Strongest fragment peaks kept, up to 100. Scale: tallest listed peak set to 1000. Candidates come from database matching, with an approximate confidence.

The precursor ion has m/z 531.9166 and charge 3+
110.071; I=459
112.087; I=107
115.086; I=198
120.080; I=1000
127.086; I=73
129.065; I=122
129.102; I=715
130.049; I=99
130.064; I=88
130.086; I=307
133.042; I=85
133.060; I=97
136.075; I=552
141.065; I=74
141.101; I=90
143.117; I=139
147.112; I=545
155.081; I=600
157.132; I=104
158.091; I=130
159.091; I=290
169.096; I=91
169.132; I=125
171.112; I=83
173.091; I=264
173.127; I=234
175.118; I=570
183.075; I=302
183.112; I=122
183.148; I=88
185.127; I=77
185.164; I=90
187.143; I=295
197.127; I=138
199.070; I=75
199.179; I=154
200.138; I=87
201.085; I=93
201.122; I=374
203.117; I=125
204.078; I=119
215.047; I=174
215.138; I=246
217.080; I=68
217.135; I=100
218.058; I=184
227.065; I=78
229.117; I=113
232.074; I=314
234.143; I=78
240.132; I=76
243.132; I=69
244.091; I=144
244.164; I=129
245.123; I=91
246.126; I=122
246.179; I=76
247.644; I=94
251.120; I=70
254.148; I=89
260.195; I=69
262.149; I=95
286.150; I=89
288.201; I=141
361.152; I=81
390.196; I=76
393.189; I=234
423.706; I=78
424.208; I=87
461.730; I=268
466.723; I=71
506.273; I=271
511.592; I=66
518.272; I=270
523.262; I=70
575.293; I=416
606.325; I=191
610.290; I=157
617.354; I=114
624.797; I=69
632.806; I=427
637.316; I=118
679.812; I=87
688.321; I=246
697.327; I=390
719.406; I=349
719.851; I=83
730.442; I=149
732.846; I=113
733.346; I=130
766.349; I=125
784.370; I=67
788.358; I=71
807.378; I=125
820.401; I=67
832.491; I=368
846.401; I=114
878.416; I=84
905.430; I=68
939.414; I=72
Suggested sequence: EAEDNIREMLMSR [99%]
Elemental formula: C63H108N20O24S2; Calculated monoisotopic mass: 1592.7287 Da; Explained intensity: 27%; Bond coverage: 12 of 12; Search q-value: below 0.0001; Source protein: Prefoldin subunit 1 (PFDN1, A0A671TU49); Measured neutral mass: 1592.728 Da; Order taken from the database: none
What each peak is: {"imm R-NH3": 112.09, "y1-NH3": 158.09, "a2": 173.09, "y1": 175.12, "b2-H2O": 183.08, "b2": 201.09, "y2-NH3": 245.12, "y2": 262.15, "y3": 393.19, "y7 2+": 461.73, "y4": 506.27, "y8 2+": 518.27, "y9 2+": 575.29, "y10 2+": 632.81, "y5": 637.32, "y11-H2O 2+": 688.32, "y11 2+": 697.33, "y12 2+": 732.85, "y12 2+ isotope": 733.35, "y6": 766.35, "y7-NH3": 905.43, "b8-H2O": 939.41}

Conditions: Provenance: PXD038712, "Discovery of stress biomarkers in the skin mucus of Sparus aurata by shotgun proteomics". Source organism: Sparus aurata. Protease for the digest: trypsin. The mass spectrometer was Q Exactive.